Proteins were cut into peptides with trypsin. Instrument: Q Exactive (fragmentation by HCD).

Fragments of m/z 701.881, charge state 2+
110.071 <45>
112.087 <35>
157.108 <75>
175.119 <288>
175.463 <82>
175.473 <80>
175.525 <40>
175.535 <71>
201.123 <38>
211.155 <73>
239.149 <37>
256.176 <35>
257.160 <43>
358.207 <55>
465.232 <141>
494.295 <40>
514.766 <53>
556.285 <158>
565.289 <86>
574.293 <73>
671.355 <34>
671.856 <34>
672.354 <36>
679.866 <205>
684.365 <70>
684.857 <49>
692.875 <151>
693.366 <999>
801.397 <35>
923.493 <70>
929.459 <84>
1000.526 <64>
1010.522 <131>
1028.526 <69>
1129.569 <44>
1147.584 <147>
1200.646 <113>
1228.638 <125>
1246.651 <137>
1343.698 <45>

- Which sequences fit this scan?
  RVHSGTYQVTVR
Certainty: high

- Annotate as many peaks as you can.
  parent-NH3^2 at 693.366; y1 at 175.119; b10-H2O^2 at 556.285; parent-H2O^2 at 692.875; y10 at 1147.584; b8^2 at 465.232; y11 at 1246.651; y9 at 1010.522; b11 at 1228.638; a11 at 1200.646; b10^2 at 565.289; b8 at 929.459; y1-H2O at 157.108; y10^2 at 574.293; y8 at 923.493; b9 at 1028.526; a9 at 1000.526; y3-NH3 at 358.207; b9^2 at 514.766; immonium H at 110.071; b10 at 1129.569; y2-NH3 at 257.160; int(VT) at 201.123; b2-NH3 at 239.149; b2 at 256.176; immonium R-NH3 at 112.087; b7 at 801.397

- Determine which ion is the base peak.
  The peak at m/z 693.366 belongs to parent-NH3^2, i.e. the whole peptide after loss of ammonia.

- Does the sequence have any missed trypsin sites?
  The number of missed sites is 1: after R1.

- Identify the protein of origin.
  Myosin-binding protein C, cardiac-type (MYBPC3, Q14896), residues 1037 to 1048.